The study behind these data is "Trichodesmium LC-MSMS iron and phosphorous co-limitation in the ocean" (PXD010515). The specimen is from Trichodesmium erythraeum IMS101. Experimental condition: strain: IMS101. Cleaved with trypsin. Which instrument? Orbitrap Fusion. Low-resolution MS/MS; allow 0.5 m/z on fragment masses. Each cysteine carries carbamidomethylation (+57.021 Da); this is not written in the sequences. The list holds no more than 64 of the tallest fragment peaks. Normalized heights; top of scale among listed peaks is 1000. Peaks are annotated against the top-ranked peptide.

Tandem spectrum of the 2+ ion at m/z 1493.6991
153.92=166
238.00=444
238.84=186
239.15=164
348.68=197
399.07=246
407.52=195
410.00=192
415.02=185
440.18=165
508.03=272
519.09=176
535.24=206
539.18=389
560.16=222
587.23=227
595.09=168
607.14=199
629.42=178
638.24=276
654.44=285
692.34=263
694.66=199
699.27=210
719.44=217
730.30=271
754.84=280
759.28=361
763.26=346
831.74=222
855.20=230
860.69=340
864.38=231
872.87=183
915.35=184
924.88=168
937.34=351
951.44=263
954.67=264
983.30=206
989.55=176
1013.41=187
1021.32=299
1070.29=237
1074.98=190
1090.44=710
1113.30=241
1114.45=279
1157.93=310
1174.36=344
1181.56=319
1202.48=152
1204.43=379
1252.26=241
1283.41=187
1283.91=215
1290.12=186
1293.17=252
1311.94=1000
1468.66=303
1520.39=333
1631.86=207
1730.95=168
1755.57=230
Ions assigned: 587.23 -> y5, 1730.95 -> y16, 508.03 -> b4, 607.14 -> b5, 1070.29 -> b10, 1181.56 -> y23-H2O++, 855.20 -> b8-NH3, 951.44 -> b9-H2O
Suggested sequence: MDFNVPPAPTADNPTGTCVVLTTPDAER
Conf.: toss-up
Next best: nothing close
Precursor neutral mass: 2985.384 Da